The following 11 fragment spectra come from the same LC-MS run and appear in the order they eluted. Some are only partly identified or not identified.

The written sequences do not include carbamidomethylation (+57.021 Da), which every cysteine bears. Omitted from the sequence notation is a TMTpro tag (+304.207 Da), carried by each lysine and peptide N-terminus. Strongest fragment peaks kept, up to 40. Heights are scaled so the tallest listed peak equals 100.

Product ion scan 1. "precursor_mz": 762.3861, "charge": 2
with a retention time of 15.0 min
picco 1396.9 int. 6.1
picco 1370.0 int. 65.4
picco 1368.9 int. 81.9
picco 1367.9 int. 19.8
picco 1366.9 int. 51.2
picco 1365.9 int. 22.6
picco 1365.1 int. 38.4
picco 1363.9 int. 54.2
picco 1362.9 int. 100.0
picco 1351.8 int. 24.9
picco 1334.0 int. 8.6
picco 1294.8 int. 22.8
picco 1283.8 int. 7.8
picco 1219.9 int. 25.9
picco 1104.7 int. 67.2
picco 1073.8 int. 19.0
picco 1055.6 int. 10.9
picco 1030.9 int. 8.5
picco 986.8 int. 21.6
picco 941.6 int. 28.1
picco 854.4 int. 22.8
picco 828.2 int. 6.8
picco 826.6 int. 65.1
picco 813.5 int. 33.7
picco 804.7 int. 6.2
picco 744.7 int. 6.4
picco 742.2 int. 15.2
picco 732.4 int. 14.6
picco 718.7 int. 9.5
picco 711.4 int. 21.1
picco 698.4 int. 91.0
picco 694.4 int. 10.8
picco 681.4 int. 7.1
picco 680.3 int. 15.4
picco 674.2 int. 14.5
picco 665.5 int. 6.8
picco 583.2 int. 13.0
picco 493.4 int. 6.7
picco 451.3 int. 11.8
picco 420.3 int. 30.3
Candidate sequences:
- DYQDCSK - 0.99
Theoretical neutral mass: 1522.7583 Da
Matched intensity: 37%
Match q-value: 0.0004
Protein's organism: Homo sapiens
Precursor neutral mass: 1522.758 Da
Residues the ladder does not order: C5-S6
Assigned peaks:
m/z 420.3: b1
m/z 451.3: y1
m/z 583.2: b2
m/z 694.4: b3-NH3
m/z 698.4: y3
m/z 711.4: b3
m/z 813.5: y4
m/z 826.6: b4
m/z 941.6: y5
m/z 1055.6: b6-H2O
m/z 1073.8: b6
m/z 1104.7: y6

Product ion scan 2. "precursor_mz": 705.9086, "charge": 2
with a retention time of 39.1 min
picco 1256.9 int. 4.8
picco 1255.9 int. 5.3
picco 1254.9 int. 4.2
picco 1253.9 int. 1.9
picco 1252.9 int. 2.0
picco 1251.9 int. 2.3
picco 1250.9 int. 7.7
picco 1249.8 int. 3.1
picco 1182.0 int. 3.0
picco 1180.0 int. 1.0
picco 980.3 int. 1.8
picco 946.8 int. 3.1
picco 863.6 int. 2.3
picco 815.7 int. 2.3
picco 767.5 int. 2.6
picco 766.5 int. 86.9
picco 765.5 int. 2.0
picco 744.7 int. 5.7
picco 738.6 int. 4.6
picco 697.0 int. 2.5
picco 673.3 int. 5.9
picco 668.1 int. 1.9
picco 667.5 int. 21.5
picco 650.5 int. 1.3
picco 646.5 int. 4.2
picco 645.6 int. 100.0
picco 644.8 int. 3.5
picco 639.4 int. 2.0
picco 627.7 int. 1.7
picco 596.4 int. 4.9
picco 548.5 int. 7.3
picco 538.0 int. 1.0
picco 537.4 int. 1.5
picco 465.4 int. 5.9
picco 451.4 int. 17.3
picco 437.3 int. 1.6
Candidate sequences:
- CMAVPPK - 0.99
Theoretical neutral mass: 1409.8020 Da
Matched intensity: 81%
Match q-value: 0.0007
Protein's organism: Homo sapiens
Precursor neutral mass: 1409.803 Da
Residues the ladder does not order: none
Assigned peaks:
m/z 451.4: y1
m/z 465.4: b1
m/z 548.5: y2
m/z 596.4: b2
m/z 639.4: a3
m/z 645.6: y3
m/z 646.5: y3 13C
m/z 667.5: b3
m/z 697.0: parent-H2O++
m/z 744.7: y4
m/z 766.5: b4
m/z 767.5: b4 13C
m/z 815.7: y5
m/z 863.6: b5
m/z 946.8: y6

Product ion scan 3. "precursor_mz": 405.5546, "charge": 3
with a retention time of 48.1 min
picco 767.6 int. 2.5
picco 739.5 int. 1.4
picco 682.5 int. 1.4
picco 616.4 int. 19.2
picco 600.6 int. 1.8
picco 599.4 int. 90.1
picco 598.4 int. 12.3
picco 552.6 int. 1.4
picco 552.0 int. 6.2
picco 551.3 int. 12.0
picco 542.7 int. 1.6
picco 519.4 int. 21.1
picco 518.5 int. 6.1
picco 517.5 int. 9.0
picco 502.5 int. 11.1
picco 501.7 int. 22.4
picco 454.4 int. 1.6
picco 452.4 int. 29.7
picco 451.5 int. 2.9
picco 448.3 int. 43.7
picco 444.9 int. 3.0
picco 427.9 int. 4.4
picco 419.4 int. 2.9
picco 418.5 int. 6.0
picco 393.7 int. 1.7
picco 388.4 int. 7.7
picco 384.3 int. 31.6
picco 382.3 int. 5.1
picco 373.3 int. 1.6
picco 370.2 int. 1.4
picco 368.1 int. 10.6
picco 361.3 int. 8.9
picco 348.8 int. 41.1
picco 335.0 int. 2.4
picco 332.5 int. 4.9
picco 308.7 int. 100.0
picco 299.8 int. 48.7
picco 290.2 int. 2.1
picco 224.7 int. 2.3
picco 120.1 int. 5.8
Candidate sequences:
- FFPASADR - 0.99
Theoretical neutral mass: 1213.6416 Da
Matched intensity: 80%
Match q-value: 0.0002
Protein's organism: Homo sapiens
Precursor neutral mass: 1213.642 Da
Residues the ladder does not order: D7-R8
Assigned peaks:
m/z 120.1: F immonium
m/z 224.7: y4++
m/z 290.2: y2
m/z 299.8: y6-H2O++
m/z 308.7: y6++
m/z 348.8: b3++
m/z 361.3: y3
m/z 382.3: y7++
m/z 384.3: b4++
m/z 427.9: b5++
m/z 448.3: y4
m/z 452.4: b1
m/z 519.4: y5
m/z 598.4: y6-H2O
m/z 599.4: b2
m/z 600.6: b2 13C
m/z 616.4: y6
m/z 767.6: b4

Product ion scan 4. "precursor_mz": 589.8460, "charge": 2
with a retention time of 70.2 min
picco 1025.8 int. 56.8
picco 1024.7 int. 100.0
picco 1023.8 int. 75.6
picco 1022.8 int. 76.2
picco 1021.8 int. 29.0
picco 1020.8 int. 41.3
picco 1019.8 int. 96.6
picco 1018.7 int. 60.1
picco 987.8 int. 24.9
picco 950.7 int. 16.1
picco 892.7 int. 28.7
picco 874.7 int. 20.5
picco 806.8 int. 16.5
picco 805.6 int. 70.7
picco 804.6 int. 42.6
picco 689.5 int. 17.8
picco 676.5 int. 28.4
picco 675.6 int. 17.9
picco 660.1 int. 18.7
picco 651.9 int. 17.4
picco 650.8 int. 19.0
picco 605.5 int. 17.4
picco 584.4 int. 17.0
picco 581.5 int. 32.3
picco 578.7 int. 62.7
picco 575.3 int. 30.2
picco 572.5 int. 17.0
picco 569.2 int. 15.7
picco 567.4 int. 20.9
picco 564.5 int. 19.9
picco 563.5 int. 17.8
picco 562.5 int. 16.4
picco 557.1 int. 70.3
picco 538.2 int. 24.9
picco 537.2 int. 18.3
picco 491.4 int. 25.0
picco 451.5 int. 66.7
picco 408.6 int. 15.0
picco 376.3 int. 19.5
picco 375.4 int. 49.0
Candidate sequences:
- WLAESIR - 0.75
- WLAESLR - 0.15
Leucine and isoleucine cannot be told apart here.
Precursor neutral mass: 1177.677 Da
Assigned peaks (first sequence):
m/z 375.4: y3
m/z 491.4: b1
m/z 575.3: y5
m/z 675.6: b3
m/z 804.6: b4

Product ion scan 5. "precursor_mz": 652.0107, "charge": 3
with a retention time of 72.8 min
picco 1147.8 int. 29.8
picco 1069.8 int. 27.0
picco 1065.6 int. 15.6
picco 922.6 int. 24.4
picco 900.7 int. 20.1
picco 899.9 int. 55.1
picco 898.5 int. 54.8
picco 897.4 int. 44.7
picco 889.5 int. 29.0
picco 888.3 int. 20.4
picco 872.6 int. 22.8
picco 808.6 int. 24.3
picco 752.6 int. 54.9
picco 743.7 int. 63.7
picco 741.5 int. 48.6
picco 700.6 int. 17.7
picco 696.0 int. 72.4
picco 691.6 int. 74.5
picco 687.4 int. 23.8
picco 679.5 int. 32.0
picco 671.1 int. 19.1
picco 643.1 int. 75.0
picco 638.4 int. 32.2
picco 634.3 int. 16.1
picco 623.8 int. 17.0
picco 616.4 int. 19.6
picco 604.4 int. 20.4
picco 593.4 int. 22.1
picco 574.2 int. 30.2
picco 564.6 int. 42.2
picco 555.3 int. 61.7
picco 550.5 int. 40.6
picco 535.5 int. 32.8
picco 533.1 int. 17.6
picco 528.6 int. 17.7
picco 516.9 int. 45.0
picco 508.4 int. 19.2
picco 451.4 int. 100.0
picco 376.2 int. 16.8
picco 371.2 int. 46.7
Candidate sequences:
- WIHMCNEDIK - 0.99
Theoretical neutral mass: 1953.0098 Da
Matched intensity: 39%
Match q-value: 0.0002
Protein's organism: Homo sapiens
Precursor neutral mass: 1953.010 Da
Residues the ladder does not order: W1-I2
Assigned peaks:
m/z 451.4: y1
m/z 516.9: b5++
m/z 564.6: y2
m/z 574.2: b6++
m/z 604.4: b2
m/z 638.4: b7++
m/z 679.5: y3
m/z 696.0: b8++
m/z 741.5: b3
m/z 752.6: b9++
m/z 808.6: y4
m/z 872.6: b4
m/z 922.6: y5
m/z 1065.6: y6-NH3

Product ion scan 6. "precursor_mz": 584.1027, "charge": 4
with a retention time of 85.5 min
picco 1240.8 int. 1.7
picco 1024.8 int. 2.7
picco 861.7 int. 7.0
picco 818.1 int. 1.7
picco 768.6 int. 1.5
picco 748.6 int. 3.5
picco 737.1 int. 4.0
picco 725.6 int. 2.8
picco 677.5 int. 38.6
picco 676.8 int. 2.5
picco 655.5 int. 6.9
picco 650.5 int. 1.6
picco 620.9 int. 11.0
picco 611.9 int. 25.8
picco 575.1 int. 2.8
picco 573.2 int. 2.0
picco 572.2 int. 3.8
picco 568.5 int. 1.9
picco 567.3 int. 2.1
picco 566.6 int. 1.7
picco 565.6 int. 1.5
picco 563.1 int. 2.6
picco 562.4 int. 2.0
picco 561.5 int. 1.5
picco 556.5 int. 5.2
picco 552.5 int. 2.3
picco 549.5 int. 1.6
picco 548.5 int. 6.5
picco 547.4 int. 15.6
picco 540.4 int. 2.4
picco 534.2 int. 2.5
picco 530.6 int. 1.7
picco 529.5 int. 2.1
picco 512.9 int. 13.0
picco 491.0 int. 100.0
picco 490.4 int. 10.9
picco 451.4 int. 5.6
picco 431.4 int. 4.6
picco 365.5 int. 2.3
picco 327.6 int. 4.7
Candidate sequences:
- ENSLLYSEIPKK - 0.99
Theoretical neutral mass: 2332.3824 Da
Matched intensity: 77%
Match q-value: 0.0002
Protein's organism: Homo sapiens
Precursor neutral mass: 2332.382 Da
Residues the ladder does not order: E1-S3, P10-K11
Assigned peaks:
m/z 451.4: y1
m/z 491.0: y3++
m/z 512.9: b6++
m/z 547.4: b7-H2O++ or y4++
m/z 556.5: b7++
m/z 567.3: y9+++
m/z 611.9: b8-H2O++ or y5++
m/z 620.9: b8++
m/z 655.5: y6++
m/z 677.5: b9++
m/z 737.1: y7++
m/z 748.6: b4
m/z 861.7: b5
m/z 1024.8: b6
m/z 1240.8: b8

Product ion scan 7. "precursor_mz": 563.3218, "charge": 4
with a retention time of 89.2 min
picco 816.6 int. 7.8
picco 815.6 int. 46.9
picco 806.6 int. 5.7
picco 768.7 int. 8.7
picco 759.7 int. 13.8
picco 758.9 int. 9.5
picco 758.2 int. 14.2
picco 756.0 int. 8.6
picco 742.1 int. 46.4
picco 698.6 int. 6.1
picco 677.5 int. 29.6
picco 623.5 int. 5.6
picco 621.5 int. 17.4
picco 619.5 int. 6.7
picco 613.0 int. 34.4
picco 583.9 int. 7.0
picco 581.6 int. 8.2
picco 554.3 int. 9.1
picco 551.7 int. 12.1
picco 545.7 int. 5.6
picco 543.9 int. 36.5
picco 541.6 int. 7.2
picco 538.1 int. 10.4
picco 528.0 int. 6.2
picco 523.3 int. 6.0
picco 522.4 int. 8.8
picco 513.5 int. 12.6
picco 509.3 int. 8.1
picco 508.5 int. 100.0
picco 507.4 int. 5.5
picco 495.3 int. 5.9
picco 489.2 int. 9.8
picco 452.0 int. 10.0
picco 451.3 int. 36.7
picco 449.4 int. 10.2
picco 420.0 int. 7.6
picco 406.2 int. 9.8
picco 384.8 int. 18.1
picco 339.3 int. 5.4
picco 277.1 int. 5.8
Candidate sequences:
- LMQDKEEM[Oxidation]IGK - 0.99
Theoretical neutral mass: 2249.2581 Da
Matched intensity: 57%
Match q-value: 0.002
Protein's organism: Homo sapiens
Precursor neutral mass: 2249.258 Da
Residues the ladder does not order: L1-K5
Assigned peaks:
m/z 384.8: y4++
m/z 449.4: y5++
m/z 451.3: y1
m/z 508.5: y2
m/z 613.0: b5++
m/z 621.5: y3
m/z 677.5: b3 or b6++
m/z 742.1: b7++
m/z 768.7: y4
m/z 806.6: b8-H2O++
m/z 815.6: b8++

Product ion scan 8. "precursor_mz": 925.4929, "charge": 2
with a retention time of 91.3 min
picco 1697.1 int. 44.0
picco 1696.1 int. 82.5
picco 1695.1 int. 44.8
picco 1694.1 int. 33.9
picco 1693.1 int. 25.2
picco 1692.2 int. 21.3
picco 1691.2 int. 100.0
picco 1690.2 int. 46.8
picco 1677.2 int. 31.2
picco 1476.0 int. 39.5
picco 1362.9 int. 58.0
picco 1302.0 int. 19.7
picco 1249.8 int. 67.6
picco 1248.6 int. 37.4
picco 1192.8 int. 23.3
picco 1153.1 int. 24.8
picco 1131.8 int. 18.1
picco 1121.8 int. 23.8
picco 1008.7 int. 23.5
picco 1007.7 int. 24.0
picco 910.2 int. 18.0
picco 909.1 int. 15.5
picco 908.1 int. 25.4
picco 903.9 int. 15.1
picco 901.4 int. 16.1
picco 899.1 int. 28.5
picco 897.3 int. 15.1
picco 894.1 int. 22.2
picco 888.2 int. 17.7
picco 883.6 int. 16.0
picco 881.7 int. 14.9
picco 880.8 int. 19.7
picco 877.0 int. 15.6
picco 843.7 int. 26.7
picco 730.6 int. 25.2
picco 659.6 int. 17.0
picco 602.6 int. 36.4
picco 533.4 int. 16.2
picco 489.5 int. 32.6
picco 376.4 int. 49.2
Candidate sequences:
- ALLGALCQGEASAER - 0.99
Theoretical neutral mass: 1848.9688 Da
Matched intensity: 26%
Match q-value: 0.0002
Protein's organism: Homo sapiens
Precursor neutral mass: 1848.971 Da
Residues the ladder does not order: C7-Q8, G9-E10, A11-S12, A13-R15
Assigned peaks:
m/z 376.4: b1
m/z 489.5: b2
m/z 533.4: y5
m/z 602.6: b3
m/z 659.6: b4
m/z 730.6: b5
m/z 843.7: b6
m/z 1007.7: y9
m/z 1131.8: b8
m/z 1248.6: y12
m/z 1476.0: b12

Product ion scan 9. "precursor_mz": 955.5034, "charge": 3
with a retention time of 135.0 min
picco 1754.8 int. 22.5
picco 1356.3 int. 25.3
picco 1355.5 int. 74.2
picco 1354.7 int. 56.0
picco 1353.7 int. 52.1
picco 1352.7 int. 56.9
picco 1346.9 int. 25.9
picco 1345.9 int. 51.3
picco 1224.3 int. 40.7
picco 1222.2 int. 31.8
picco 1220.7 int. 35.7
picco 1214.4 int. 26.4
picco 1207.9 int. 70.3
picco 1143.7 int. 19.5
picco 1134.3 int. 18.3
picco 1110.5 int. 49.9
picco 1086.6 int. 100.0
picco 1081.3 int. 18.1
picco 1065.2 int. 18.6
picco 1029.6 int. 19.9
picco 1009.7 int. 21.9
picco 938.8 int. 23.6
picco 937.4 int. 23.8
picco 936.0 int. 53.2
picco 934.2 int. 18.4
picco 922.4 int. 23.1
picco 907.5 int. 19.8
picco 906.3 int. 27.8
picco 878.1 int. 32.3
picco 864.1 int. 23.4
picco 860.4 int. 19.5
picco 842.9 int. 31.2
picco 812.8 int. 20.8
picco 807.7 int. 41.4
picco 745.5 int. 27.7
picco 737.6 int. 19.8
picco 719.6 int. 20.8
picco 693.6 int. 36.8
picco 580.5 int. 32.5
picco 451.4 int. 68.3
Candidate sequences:
- LVEQYREQSWMTMANLEK - 0.99
Theoretical neutral mass: 2863.4858 Da
Matched intensity: 46%
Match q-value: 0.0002
Protein's organism: Homo sapiens
Precursor neutral mass: 2863.488 Da
Residues the ladder does not order: V2-Y5, R6-S9, M13-A14
Assigned peaks:
m/z 451.4: y1
m/z 580.5: y2
m/z 693.6: y3
m/z 719.6: b9++
m/z 807.7: y4
m/z 812.8: b10++
m/z 860.4: y5-H2O
m/z 878.1: b11++
m/z 937.4: b5
m/z 1009.7: y6
m/z 1029.6: b14++
m/z 1086.6: b15++
m/z 1110.5: y7 or y15++
m/z 1134.3: b16-H2O++
m/z 1207.9: b17++
m/z 1224.3: y17++
m/z 1754.8: b11

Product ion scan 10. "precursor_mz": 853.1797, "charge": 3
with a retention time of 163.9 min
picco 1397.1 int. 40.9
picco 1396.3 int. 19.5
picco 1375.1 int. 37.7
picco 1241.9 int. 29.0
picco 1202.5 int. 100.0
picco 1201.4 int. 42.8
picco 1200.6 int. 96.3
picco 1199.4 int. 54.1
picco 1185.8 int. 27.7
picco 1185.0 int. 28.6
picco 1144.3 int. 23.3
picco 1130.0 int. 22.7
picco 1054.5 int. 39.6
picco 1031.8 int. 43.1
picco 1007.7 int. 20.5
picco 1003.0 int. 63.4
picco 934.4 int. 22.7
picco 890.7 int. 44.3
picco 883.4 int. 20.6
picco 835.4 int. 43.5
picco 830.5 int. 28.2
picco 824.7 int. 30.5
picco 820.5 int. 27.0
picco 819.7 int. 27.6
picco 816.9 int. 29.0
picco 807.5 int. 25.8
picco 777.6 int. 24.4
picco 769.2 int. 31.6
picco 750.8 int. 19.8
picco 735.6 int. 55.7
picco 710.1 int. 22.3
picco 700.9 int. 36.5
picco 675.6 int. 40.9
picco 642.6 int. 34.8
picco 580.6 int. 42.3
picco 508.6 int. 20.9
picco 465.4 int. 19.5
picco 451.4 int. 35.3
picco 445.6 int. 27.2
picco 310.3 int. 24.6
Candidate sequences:
- ACQIIASILVGKDEK - 0.98
Theoretical neutral mass: 2556.5131 Da
Matched intensity: 20%
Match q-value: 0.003
Protein's organism: Homo sapiens
Precursor neutral mass: 2556.517 Da
Residues the ladder does not order: A1-I4, A6-I8, G11-D13
Assigned peaks:
m/z 451.4: y1
m/z 580.6: y2
m/z 642.6: y6++
m/z 777.6: b4
m/z 890.7: b5
m/z 1054.5: b14++
m/z 1185.0: y5
m/z 1397.1: y7

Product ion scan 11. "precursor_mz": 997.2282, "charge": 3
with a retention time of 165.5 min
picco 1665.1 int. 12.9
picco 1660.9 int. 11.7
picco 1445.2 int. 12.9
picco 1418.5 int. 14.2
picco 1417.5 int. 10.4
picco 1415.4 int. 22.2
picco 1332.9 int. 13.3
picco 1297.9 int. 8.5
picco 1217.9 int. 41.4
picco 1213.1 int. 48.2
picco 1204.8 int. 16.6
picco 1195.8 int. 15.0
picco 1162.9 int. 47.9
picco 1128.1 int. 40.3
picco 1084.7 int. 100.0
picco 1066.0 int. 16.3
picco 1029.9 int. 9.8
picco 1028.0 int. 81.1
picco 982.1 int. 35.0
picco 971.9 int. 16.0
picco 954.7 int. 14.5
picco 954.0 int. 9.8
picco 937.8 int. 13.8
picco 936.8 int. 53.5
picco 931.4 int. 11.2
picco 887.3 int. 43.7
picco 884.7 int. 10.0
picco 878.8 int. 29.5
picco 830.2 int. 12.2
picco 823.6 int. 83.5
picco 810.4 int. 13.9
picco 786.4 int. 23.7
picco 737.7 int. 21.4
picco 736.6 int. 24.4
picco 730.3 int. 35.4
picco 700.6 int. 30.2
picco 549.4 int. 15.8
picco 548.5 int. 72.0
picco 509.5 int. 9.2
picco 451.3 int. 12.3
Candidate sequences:
- FLHMLSNPVDLSNPAIISSTPK - 0.90
Theoretical neutral mass: 2988.6604 Da
Matched intensity: 49%
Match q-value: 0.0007
Protein's organism: Homo sapiens
Precursor neutral mass: 2988.663 Da
Residues the ladder does not order: F1-D10, P14-I16, S19-T20, P21-K22
Assigned peaks:
m/z 548.5: y2
m/z 549.4: y2 13C
m/z 730.3: b10++
m/z 736.6: y4
m/z 786.4: b11++
m/z 823.6: y5
m/z 830.2: b12++
m/z 887.3: b13++
m/z 936.8: y6
m/z 937.8: y6 13C
m/z 1028.0: b16++
m/z 1128.1: b18++
m/z 1217.9: y9

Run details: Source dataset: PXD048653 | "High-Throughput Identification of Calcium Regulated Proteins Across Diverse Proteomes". Biological source: Homo sapiens. The proteins underwent trypsin digestion. Mass spectrometer: Orbitrap Eclipse. Fragmentation method: CID. Fragments were measured at unit resolution, so match them within 0.5 m/z.